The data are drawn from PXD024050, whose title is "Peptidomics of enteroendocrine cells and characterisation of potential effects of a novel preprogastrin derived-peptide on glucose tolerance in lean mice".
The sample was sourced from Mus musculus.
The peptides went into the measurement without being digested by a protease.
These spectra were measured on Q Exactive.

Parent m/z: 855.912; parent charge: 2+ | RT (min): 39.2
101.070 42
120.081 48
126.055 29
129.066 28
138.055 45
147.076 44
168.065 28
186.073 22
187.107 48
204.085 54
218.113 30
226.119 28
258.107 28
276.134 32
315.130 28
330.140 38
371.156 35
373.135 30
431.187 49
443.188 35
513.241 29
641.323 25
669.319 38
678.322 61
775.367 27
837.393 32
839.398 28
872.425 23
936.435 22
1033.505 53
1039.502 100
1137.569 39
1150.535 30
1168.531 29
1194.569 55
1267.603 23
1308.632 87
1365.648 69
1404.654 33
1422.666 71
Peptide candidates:
- NTGGPPPGPPPPAGGGGGAAGA, confident
Modifications: none
Molecular formula: C73H111N23O25
Theoretical neutral mass: 1709.8121 Da
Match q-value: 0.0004
Protein: Far upstream element-binding protein 2 (Khsrp, Q3U0V1)
Species: Mus musculus
Observed mass: 1709.809 Da
Order not shown by the fragments: N1-G4, P5-G8, P11-A13, G21-A22
Labelled peaks:
129.07 y2-H2O
147.08 y2
218.11 y3
226.12 int PAG
330.14 b4
678.32 b8
775.37 b9
839.40 y12
872.43 b10
1033.51 y14
1137.57 b13
1308.63 b16
1365.65 b17
1404.65 b18-H2O
1422.67 b18